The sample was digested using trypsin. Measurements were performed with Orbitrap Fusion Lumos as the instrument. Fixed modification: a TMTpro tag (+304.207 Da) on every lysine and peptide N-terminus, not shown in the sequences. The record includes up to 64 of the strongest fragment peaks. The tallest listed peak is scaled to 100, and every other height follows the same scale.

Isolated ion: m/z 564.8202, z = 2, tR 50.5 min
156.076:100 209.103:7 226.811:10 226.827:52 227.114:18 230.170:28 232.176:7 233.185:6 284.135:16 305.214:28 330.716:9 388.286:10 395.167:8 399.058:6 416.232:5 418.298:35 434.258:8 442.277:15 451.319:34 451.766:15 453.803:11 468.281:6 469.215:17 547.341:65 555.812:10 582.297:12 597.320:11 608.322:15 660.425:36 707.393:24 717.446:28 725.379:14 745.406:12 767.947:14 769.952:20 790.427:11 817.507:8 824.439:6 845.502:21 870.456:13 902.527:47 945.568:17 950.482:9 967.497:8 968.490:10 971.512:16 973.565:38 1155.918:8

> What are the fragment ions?
156.076 (y1 +H); 227.114 (y2 +A); 284.135 (y3 +G); 469.215 (y5 +GQ); 582.297 (y6 +L); 418.298 (b1 +L); 547.341 (b2 +E); 660.425 (b3 +L); 717.446 (b4 +G); 845.502 (b5 +Q); 902.527 (b6 +G); 973.565 (b7 +A); 209.103 (y2-H2O); 395.167 (y4-NH3); 817.507 (a5); 945.568 (a7); 555.812 (p-H2O++); 305.214 (whole tag)

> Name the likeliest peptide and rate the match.
LELGQGAH (secure, 99%)

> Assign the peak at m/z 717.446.
The identity of the m/z 717.446 peak is b4: the first 4 residues (LELG), charge 1+.